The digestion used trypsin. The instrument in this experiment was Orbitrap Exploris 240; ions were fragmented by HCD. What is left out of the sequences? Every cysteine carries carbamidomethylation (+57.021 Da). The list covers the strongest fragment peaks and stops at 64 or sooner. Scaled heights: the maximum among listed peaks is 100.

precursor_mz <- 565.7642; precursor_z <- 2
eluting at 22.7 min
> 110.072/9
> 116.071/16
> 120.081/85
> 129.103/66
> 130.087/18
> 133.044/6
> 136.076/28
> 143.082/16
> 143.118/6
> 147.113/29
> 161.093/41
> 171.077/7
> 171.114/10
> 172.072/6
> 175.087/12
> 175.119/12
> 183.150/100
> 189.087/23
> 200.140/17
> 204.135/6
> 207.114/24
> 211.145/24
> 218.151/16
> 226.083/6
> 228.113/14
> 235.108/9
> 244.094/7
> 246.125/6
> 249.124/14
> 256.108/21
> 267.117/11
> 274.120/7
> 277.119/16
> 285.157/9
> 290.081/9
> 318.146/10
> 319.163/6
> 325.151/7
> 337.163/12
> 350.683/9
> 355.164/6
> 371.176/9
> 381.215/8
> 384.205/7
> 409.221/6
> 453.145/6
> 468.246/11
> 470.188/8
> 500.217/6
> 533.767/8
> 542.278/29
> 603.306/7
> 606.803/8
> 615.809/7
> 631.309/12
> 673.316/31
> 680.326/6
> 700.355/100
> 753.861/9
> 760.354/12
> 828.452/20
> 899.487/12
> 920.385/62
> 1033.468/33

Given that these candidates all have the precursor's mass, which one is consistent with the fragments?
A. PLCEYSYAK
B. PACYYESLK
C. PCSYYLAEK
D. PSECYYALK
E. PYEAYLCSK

A; PLCEYSYAK. The matched b and y ions number 11 for A, 2 for B, 2 for C, 2 for D and 2 for E.

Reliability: 99%
Ion assignments: 183.150 is a2; 129.103 is y1-18; 920.385 is y7; 1033.468 is y8; 147.113 is y1; 136.076 is Y immonium; 211.145 is b2; 130.087 is y1-17; 200.140 is y2-18; 218.151 is y2; 760.354 is y6; 631.309 is y5; 468.246 is y4; 371.176 is b3; 381.215 is y3; 133.044 is C(cam) immonium; 453.145 is internal-CEY; 500.217 is b4